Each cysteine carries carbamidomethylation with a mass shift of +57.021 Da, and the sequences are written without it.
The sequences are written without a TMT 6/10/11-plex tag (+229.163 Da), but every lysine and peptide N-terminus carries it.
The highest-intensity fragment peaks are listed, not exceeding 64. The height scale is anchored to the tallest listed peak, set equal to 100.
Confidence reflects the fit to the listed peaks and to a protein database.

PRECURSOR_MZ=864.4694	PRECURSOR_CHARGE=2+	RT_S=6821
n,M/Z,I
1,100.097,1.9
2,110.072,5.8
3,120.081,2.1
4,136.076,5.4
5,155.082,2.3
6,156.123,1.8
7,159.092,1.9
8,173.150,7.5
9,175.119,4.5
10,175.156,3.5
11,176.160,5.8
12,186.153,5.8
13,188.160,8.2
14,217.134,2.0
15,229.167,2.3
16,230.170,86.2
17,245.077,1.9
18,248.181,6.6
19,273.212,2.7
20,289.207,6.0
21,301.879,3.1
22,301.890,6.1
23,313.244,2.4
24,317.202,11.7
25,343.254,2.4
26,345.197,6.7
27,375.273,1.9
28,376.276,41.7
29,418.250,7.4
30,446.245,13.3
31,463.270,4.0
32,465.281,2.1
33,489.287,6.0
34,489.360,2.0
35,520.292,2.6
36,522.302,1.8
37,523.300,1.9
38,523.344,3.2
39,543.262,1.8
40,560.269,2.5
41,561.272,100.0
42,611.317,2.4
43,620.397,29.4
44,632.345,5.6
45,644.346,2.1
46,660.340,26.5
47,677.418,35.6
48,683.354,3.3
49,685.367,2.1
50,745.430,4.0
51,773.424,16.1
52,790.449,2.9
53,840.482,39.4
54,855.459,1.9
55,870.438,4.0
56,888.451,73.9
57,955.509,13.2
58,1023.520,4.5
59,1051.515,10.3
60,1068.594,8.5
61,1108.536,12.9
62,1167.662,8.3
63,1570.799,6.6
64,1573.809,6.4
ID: SEDVLDYGPFK
Conf.: 99%
Chemical formula: C74[13C]8H124N14[15N]2O24
Monoisotopic mass: 1726.9183 Da
Mass error: +3.4 ppm
Share of listed intensity explained: 81%
Bonds covered: 10 of 10
Organism: Mus musculus
Residues the ladder does not order: none
Matched peaks: 561.272 b3, 230.170 intact tag, 888.451 b6, 376.276 y1, 840.482 y5, 677.418 y4, 620.397 y3, 660.340 b4, 773.424 b5, 446.245 b2, 955.509 y6, 1108.536 b8, 317.202 b1, 1051.515 b7, 1068.594 y7, 1167.662 y8, 418.250 a2, 289.207 a1, 632.345 a4, 136.076 imm(Y), 1023.520 a7, 745.430 a5, 870.438 b6-18, 523.344 y2, 155.082 internal-GP, 120.081 imm(F), 245.077 internal-ED, 855.459 p-18^2, 543.262 b3-18

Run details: The sample was taken from Mus musculus. Sample details: material: heart; mixed conditions: sexes and strains or genotypes in one TMT set; fraction: 3. Digestion: trypsin. How were the spectra acquired? On Q Exactive HF, using HCD.